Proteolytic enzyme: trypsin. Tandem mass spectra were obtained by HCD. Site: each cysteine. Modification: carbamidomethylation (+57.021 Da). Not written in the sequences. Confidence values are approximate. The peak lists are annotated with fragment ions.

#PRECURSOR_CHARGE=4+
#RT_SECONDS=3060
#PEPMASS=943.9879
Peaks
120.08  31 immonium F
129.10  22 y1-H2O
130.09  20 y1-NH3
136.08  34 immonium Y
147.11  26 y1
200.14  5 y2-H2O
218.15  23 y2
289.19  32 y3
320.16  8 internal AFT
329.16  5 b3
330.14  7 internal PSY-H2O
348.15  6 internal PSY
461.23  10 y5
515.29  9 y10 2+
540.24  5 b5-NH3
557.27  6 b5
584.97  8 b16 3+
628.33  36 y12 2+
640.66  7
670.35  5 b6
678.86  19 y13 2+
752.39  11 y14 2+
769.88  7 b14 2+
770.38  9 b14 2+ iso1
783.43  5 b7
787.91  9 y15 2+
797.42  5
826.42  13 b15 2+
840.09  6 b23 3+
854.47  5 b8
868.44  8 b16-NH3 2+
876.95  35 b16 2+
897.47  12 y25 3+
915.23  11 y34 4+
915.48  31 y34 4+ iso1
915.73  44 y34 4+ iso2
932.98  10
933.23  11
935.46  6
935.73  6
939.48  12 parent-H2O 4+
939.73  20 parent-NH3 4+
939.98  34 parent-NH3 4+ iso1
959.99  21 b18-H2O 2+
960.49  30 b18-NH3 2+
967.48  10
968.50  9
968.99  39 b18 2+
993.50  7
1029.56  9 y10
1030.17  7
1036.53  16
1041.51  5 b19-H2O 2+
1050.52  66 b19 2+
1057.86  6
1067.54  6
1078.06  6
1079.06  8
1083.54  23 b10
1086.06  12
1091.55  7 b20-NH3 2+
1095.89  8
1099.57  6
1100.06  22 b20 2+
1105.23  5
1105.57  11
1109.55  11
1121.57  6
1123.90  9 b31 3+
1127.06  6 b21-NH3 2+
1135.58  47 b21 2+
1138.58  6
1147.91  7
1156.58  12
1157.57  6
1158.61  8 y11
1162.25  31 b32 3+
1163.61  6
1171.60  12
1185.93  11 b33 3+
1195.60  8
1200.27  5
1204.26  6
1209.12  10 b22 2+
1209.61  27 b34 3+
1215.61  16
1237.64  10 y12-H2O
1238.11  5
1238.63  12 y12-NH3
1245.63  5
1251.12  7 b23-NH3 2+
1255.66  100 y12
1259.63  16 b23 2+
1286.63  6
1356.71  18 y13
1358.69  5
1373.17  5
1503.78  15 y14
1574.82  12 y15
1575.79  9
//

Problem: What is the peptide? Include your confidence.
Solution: N(deam)GRVEIIANDQGNRITPSYVAFTPEGERLIGDAAK, confident